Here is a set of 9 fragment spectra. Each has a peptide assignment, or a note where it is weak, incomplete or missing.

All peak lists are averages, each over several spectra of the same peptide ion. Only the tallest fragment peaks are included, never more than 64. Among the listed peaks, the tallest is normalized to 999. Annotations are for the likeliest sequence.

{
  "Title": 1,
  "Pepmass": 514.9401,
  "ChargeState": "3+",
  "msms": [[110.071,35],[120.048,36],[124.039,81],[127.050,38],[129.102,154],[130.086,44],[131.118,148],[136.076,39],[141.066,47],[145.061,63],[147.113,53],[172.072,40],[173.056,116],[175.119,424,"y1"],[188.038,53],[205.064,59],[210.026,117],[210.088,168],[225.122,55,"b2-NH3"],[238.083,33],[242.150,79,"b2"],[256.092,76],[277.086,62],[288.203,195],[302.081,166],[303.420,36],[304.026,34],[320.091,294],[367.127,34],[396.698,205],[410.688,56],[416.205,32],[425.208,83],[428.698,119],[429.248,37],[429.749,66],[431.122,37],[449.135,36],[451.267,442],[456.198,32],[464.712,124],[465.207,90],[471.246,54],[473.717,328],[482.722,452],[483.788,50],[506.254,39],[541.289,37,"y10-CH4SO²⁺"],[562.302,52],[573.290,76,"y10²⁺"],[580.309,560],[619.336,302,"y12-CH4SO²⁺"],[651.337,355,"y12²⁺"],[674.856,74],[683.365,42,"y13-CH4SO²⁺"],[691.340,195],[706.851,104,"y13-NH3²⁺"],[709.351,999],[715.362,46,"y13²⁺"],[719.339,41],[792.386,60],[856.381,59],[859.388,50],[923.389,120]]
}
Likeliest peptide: LQGVDSVM[Oxidation]TPPARR
Posterior probability: 90%
Bond coverage: 4 of 13 | Stretches of unproven order: G3-V4, D5-R13

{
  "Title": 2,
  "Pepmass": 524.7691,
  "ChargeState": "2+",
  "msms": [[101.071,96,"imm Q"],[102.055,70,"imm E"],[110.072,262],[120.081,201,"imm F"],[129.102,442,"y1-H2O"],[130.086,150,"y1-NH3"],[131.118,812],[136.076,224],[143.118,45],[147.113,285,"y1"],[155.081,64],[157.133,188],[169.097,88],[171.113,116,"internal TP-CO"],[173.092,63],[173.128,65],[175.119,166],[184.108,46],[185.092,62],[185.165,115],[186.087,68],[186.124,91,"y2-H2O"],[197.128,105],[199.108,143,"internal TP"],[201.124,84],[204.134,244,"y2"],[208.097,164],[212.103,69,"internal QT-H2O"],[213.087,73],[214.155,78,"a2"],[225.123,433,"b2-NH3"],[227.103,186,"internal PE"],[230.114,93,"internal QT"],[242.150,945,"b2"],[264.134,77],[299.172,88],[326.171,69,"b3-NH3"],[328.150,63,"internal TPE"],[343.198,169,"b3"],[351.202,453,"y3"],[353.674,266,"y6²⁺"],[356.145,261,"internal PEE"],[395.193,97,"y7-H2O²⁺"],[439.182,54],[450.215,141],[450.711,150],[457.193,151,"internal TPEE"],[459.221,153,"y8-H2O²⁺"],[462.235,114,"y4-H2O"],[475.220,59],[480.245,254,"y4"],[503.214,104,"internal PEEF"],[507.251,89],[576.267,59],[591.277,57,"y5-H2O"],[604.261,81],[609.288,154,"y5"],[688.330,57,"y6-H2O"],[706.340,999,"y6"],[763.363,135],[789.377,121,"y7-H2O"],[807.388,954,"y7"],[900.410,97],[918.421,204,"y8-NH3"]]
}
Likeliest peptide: LQTPEEFGK
Posterior probability: 99%
Bond coverage: 7 of 8 | Protein: Multidrug resistance protein MdtF (mdtF, P37637) | Stretches of unproven order: L1-Q2

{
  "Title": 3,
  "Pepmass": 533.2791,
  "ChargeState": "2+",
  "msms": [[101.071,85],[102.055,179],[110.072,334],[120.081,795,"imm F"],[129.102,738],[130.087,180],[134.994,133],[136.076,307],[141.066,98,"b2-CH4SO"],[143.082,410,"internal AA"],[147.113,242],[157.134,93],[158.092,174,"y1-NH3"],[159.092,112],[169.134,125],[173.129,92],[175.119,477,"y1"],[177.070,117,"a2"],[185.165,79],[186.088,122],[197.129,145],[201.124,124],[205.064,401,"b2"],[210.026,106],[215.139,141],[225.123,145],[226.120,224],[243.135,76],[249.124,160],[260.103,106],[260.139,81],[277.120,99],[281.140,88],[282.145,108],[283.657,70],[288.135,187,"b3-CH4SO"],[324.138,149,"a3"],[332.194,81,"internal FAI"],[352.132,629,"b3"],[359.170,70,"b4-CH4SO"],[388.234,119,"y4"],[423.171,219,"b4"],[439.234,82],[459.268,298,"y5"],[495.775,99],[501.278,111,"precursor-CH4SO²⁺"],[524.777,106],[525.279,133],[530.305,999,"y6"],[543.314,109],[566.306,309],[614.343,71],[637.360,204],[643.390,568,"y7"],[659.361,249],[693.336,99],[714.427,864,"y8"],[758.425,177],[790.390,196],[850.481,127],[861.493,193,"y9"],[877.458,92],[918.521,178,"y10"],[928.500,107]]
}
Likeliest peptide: M[Oxidation]GFAIAAAAAR
Posterior probability: 99%
Bond coverage: 8 of 10 | Protein: Coenzyme A biosynthesis bifunctional protein CoaBC (coaBC, P0ABQ0) | Stretches of unproven order: none

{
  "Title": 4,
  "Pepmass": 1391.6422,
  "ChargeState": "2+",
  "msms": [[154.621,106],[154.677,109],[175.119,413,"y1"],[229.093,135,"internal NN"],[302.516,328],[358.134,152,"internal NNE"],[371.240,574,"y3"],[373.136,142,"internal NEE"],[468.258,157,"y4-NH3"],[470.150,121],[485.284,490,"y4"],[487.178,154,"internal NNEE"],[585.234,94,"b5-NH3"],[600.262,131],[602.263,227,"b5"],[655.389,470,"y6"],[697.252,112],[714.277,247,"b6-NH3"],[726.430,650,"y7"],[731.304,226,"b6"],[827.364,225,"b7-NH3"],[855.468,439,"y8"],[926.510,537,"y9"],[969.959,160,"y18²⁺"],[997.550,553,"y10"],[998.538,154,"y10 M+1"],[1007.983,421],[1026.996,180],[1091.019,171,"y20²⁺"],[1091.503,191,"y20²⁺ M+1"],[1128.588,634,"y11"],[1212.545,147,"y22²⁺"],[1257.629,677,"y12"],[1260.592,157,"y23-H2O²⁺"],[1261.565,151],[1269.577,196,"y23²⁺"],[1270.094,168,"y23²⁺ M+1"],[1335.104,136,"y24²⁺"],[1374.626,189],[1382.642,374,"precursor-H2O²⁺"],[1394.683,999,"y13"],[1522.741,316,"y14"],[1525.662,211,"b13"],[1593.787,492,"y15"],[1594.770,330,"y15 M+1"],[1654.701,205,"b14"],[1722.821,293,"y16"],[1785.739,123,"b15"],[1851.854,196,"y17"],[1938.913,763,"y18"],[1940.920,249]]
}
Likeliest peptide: LMNNEEISEEAQHEMAAEAGINPVR
Posterior probability: 99%
Bond coverage: 21 of 24 | Protein: Uncharacterized protein YmjA (ymjA, P0ACV8) | Stretches of unproven order: N4-E5, G20-I21, P23-V24

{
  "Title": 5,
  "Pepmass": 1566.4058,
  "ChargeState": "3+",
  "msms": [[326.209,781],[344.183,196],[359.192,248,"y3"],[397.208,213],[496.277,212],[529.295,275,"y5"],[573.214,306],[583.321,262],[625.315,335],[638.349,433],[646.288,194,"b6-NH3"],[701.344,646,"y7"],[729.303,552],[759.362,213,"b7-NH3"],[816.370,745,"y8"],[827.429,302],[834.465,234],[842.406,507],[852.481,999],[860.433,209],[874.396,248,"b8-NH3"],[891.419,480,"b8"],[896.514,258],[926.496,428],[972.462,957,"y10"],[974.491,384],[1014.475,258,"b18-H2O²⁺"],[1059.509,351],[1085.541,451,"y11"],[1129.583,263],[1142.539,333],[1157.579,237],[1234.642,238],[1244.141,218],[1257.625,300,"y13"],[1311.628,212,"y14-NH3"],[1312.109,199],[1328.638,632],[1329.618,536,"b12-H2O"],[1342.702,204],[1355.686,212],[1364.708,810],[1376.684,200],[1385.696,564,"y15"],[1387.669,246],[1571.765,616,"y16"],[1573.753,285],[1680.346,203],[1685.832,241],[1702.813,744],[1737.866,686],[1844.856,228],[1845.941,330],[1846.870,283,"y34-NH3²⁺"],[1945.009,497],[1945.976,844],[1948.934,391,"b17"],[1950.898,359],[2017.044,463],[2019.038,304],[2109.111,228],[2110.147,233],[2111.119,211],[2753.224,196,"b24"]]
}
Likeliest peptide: LSNFSNLDPDMLNKPFDPNN[Deamidated]DYSIPYIWGATAIGVN[Deamidated]GDAVDPK
Posterior probability: 45%
Next best: LSNFSNLDPDMLNKPFDPN[Deamidated]NDYSIPYIWGATAIGVN[Deamidated]GDAVDPK 35%

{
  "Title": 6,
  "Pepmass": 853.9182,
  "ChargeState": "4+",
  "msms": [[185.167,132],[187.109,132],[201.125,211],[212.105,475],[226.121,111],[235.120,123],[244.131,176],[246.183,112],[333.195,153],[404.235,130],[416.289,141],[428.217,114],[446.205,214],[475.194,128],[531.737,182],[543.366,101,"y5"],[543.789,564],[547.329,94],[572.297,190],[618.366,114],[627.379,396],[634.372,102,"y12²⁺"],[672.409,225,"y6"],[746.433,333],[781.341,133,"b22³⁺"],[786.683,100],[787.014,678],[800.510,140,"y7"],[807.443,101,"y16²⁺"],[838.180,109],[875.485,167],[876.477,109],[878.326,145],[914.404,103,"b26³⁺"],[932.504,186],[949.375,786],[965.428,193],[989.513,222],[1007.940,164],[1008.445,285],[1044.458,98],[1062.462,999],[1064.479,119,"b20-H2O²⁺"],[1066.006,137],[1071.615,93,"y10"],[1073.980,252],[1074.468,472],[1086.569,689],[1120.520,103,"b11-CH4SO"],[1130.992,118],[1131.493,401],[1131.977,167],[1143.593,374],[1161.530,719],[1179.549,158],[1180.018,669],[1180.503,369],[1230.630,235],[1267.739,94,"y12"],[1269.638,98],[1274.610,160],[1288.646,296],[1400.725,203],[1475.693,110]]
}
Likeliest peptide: MAM[Oxidation]HGVDTPIDYLN[Deamidated]SHGTSTPVGDVKELAAIR
Posterior probability: 40%
Next best: M[Oxidation]AMHGVDTPIDYLN[Deamidated]SHGTSTPVGDVKELAAIR 20%

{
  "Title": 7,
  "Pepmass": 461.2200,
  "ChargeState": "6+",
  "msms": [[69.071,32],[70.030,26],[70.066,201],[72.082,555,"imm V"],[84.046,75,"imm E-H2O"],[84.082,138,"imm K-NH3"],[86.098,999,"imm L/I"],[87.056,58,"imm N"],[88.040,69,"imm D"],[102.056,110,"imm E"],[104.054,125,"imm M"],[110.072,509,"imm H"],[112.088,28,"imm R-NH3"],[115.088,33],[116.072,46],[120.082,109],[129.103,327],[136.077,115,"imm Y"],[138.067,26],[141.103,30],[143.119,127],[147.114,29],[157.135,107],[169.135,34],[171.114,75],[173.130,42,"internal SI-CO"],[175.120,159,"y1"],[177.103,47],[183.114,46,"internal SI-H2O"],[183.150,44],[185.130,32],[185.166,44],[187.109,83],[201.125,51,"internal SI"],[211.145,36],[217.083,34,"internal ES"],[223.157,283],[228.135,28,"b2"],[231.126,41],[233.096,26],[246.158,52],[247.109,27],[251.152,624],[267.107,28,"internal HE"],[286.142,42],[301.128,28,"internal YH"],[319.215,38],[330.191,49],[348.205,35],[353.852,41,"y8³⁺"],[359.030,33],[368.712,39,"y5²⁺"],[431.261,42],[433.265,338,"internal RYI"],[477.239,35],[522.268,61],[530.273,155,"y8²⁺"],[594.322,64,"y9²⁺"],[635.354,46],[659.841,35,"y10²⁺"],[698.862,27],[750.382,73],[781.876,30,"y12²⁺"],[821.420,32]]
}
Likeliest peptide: LNDVEYHESIDEMKHADRYIER
Posterior probability: 90%
Bond coverage: 7 of 21 | Protein: Bacterioferritin (bfr, P0ABD3) | Stretches of unproven order: L1-N2, D3-I10, D11-E12, H15-D17, R18-E21

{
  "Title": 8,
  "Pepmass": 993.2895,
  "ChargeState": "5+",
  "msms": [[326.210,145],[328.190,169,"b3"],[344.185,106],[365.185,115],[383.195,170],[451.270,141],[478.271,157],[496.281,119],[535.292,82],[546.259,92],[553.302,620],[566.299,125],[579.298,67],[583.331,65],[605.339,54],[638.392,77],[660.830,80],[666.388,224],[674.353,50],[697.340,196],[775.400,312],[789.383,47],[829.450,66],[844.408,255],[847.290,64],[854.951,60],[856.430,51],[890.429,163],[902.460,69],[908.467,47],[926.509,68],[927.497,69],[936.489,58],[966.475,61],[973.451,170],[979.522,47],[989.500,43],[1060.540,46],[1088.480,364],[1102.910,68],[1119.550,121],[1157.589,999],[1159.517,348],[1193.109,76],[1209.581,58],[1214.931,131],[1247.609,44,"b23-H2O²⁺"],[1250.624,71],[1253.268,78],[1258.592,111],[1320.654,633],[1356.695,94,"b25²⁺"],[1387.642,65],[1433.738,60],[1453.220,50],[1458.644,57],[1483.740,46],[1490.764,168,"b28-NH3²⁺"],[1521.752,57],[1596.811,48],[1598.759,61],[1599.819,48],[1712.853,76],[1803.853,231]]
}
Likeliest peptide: LVDPEAFGVHGIADEFLLDKPTFAEVADEFM[Oxidation]DYIRGAELVIHN[Deamidated]AA
Posterior probability: 60%

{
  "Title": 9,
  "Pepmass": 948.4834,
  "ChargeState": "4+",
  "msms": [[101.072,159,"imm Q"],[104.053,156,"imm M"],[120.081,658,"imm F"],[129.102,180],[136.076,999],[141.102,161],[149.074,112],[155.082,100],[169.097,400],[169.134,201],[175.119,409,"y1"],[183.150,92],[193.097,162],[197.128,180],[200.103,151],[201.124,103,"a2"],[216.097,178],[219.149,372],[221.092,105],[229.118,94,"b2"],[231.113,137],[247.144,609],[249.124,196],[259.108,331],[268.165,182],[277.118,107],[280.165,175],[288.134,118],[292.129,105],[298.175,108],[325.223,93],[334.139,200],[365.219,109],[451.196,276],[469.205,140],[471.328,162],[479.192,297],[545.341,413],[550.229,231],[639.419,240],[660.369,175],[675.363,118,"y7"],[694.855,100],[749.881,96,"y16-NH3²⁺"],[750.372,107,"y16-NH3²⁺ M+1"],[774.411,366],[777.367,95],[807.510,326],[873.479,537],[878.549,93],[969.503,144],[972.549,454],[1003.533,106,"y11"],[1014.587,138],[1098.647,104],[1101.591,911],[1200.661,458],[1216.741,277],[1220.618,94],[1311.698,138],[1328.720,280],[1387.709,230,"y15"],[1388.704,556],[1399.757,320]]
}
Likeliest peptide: LN[Deamidated]N[Deamidated]GTLQHPVKGVHTGSRVFMQPASEGTGIIAGGAMR
Posterior probability: 60%

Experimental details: Species of origin: Escherichia coli. MS2 fragmentation method: HCD.